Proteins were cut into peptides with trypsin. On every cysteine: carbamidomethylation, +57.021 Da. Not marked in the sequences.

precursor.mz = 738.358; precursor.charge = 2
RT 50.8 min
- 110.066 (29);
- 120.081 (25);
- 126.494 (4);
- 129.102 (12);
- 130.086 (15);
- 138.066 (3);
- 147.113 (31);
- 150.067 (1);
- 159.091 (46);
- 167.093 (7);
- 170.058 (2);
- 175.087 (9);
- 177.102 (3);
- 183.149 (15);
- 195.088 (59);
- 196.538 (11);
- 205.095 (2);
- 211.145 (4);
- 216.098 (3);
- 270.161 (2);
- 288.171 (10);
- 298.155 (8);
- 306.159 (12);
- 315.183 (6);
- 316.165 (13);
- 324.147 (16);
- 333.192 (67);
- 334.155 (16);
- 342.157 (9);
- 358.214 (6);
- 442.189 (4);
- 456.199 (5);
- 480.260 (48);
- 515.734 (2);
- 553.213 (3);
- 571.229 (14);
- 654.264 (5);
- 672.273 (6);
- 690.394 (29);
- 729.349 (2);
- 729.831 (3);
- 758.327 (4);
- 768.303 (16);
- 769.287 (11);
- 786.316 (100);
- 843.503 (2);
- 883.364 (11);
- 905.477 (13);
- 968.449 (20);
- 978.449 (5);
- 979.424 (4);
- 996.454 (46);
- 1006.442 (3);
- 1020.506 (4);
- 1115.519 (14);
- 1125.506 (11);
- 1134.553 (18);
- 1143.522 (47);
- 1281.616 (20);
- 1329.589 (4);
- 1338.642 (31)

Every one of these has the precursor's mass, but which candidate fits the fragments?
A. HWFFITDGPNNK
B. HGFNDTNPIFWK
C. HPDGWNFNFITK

Candidate B: HGFNDTNPIFWK.

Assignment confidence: secure, 99%
What each peak is:
147.113 → y(1)
333.192 → y(2)
480.260 → y(3)
690.394 → y(5)
905.477 → y(7)
1020.506 → y(8)
1134.553 → y(9)
1281.616 → y(10)
1338.642 → y(11)
195.088 → b(2)
342.157 → b(3)
456.199 → b(4)
571.229 → b(5)
672.273 → b(6)
786.316 → b(7)
883.364 → b(8)
442.189 → b(8)²⁺
996.454 → b(9)
1143.522 → b(10)
1329.589 → b(11)
129.102 → y(1)-H2O
130.086 → y(1)-NH3
315.183 → y(2)-H2O
316.165 → y(2)-NH3
324.147 → b(3)-H2O
553.213 → b(5)-H2O
654.264 → b(6)-H2O
768.303 → b(7)-H2O
769.287 → b(7)-NH3
978.449 → b(9)-H2O
979.424 → b(9)-NH3
1125.506 → b(10)-H2O
167.093 → a(2)
1115.519 → a(10)
729.349 → precursor-H2O²⁺
729.831 → precursor-NH3²⁺
177.102 → internal GF-CO
183.149 → internal PI-CO
205.095 → internal GF
211.145 → internal PI
216.098 → internal TN
306.159 → internal FW-CO
334.155 → internal FW
358.214 → internal PIF
120.081 → immonium F
159.091 → immonium W